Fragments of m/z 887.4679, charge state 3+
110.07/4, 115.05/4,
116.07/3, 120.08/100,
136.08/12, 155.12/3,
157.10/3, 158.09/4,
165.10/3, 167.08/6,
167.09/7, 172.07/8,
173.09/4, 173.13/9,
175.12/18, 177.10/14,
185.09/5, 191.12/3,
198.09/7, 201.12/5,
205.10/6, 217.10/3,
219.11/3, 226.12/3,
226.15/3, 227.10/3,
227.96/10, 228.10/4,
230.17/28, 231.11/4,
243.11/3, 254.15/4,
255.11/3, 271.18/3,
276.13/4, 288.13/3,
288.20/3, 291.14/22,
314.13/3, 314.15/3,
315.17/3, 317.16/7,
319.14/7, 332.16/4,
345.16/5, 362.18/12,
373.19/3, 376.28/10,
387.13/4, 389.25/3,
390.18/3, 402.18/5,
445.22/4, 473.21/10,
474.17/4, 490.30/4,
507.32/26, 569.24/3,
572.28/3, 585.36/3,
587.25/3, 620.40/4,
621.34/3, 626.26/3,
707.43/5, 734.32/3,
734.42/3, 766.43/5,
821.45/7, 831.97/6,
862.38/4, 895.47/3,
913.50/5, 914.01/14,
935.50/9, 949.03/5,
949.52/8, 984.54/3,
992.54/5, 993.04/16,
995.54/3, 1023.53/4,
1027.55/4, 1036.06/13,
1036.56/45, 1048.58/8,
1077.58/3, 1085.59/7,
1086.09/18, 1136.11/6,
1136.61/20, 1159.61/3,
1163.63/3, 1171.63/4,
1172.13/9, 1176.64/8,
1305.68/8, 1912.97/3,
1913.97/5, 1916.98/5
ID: GGGFATVSSAYK(tmt)EQLNSLMTTLR
P(correct): 0.99
Alternatives: n/a
Chemical formula: C113[13C]4H191N30[15N]O37S | Calculated mass: 2659.3842 Da | Mass error: -0.9 ppm | Matched intensity: 52% | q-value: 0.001
Ions assigned: 175.12 y1, 288.20 y2, 389.25 y3, 490.30 y4, 621.34 y5, 734.42 y6, 821.45 y7, 935.50 y8, 1048.58 y9, 1176.64 y10, 1305.68 y11, 831.97 y12(2+), 913.50 y13(2+), 949.03 y14(2+), 992.54 y15(2+), 1036.06 y16(2+), 1085.59 y17(2+), 1136.11 y18(2+), 1171.63 y19(2+), 115.05 b2, 172.07 b3, 319.14 b4, 390.18 b5, 158.09 y1-NH3, 271.18 y2-NH3, 1159.61 y10-NH3, 473.21 b6-H2O, 572.28 b7-H2O, 291.14 a4, 362.18 a5, 276.13 internal GFA, 315.17 internal LNS, 332.16 internal SLM, 120.08 immonium F, 136.08 immonium Y, 230.17 tag ion, 949.52 y14(2+) 13C, 1086.09 y17(2+) 13C, 1172.13 y19(2+) 13C

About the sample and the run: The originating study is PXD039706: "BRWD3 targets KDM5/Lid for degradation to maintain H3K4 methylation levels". Sample from Drosophila melanogaster. The sample: material: embryos; time: 18-24 h after egg laying; extract: anti-HA immunoprecipitation; mixed conditions: BRWD3-HA IP and Oregon-R control IP, 3 replicates each. For digestion, trypsin was used. The measurements used Orbitrap Fusion as the mass spectrometer and HCD for fragmentation.